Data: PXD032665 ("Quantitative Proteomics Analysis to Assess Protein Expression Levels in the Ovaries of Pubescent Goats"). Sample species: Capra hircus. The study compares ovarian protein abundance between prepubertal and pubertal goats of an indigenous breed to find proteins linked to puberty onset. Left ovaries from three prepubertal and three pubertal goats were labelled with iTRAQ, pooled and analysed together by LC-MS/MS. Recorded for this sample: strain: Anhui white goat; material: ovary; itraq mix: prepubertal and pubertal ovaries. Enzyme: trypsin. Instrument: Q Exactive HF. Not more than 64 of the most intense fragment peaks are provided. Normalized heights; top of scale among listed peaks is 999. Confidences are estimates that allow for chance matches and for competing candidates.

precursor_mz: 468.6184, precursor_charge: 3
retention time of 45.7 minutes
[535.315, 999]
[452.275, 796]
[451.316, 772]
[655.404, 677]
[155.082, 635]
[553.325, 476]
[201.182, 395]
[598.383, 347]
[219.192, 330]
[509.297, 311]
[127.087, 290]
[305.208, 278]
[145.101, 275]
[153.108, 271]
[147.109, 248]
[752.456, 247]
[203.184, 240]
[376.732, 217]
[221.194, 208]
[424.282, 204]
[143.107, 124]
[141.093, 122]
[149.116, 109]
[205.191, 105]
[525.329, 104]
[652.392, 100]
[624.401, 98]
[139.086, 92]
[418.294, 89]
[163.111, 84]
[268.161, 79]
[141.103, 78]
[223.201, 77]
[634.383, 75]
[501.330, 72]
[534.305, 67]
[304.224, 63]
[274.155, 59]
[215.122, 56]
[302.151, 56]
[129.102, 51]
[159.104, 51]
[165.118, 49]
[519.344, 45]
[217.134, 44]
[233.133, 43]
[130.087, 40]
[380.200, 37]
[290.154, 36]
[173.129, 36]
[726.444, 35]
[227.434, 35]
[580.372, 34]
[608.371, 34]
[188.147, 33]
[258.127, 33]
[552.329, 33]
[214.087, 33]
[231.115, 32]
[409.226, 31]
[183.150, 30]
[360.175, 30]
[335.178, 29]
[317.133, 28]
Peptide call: [iTRAQ8plex]-FTVPGFK[iTRAQ8plex]
Posterior probability: 0.99
Modifications: an iTRAQ 8-plex tag on the N-terminus and an iTRAQ 8-plex tag on K7 | Precursor mass error: -7.1 ppm | Explained intensity: 57% | Observed mass: 1402.833 Da
Fragment matches: 451.316 = y1 +K[iTRAQ8plex], 598.383 = y2 +F, 655.404 = y3 +G, 752.456 = y4 +P, 376.732 = y4^2+, 452.275 = b1 +[iTRAQ8plex]-F, 553.325 = b2 +T, 652.392 = b3 +V, 580.372 = y2-H2O, 535.315 = b2-H2O, 634.383 = b3-H2O, 424.282 = a1, 525.329 = a2, 624.401 = a3, 127.087 = int(PG-CO), 155.082 = int(PG), 302.151 = int(PGF)